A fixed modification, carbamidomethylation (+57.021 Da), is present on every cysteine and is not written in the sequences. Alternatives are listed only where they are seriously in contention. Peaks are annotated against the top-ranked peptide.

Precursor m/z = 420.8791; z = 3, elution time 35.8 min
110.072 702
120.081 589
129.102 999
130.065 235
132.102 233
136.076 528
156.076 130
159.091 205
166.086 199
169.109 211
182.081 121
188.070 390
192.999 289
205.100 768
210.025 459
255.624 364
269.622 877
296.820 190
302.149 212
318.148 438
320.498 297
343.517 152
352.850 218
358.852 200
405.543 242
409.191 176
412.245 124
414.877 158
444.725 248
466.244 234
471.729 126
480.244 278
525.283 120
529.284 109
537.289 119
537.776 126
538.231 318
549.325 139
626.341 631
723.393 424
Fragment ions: 205.100 (y1 +W), 302.149 (y2 +P), 529.284 (y4 +RA), 626.341 (y5 +P), 723.393 (y6 +P), 409.191 (b3 +HRD), 538.231 (b4 +E), 269.622 (b4²⁺), 318.148 (b5²⁺ +P), 444.725 (b7²⁺ +PR), 480.244 (b8²⁺ +A), 471.729 (b8-NH3²⁺), 414.877 (p-H2O³⁺), 110.072 (imm H), 159.091 (imm W)
Shortlist:
  HRDEPPRAPW (confidence 0.99)
Mods: none; Calculated monoisotopic mass: 1259.6160 Da; Mass error: -0.4 ppm; Explained intensity: 45%; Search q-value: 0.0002; From protein: YLP motif-containing protein 1 (YLPM1, P49750); Residues: 1184-1193; Protein's organism: Homo sapiens; Measured neutral mass: 1259.615 Da

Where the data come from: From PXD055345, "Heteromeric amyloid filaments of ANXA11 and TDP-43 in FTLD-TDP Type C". Sample species: Homo sapiens. Enzymatic digestion was performed using chymotrypsin. Instrument = Q Exactive Plus; fragmentation = HCD.